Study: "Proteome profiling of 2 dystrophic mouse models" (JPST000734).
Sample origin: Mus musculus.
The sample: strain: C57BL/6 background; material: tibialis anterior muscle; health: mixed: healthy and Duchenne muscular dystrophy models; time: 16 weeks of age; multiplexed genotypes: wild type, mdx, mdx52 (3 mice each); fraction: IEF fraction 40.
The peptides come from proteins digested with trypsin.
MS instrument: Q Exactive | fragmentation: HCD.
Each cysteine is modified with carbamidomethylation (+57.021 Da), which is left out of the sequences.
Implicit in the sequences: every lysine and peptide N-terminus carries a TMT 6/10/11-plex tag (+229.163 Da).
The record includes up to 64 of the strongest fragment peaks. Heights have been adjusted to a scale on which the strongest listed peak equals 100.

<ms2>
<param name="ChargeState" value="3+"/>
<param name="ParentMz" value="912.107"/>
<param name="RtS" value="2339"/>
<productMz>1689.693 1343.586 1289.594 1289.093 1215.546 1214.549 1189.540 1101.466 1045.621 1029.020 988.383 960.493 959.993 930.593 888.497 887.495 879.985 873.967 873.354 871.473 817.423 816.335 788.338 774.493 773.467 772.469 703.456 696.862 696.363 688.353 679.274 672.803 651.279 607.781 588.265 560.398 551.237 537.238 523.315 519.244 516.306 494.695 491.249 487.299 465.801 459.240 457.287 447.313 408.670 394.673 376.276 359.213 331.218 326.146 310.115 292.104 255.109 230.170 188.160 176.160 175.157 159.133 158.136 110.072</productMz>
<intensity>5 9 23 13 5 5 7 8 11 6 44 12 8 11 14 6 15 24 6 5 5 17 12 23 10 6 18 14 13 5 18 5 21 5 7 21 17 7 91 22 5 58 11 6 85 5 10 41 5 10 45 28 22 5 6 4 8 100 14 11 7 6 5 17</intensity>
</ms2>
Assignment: ECCHGDLLECADDRAE(me)LAK
Conf.: 90%
Modified residues: methylation on E16 | Calculated mass: 2733.2926 Da | Share of listed intensity explained: 80% | Species: Mus musculus | Precursor neutral mass: 2733.299 Da | Order not shown by the fragments: C10-D12
Peak assignments: 230.170 = intact tag; 523.315 = y7²⁺; 465.801 = y6²⁺; 494.695 = b6²⁺; 376.276 = y1; 988.383 = b6; 447.313 = y2; 359.213 = b1; 873.967 = y13²⁺; 774.493 = y5; 519.244 = b2; 331.218 = a1; 560.398 = y3; 651.279 = a3; 679.274 = b3; 703.456 = y4; 551.237 = b7²⁺; 816.335 = b4; 110.072 = immonium H; 696.862 = y10²⁺ isotope; 696.363 = y10²⁺; 788.338 = a4; 960.493 = y15²⁺ isotope; 930.593 = y6; 491.249 = a2; 1045.621 = y7; 457.287 = y6-NH3²⁺; 1343.586 = b9; 959.993 = y15²⁺; 1101.466 = b7; 873.354 = b5; 310.115 = int. HGD; 1689.693 = b12; 817.423 = y12²⁺; 1215.546 = b8 isotope; 607.781 = b8²⁺; 408.670 = b4²⁺; 1214.549 = b8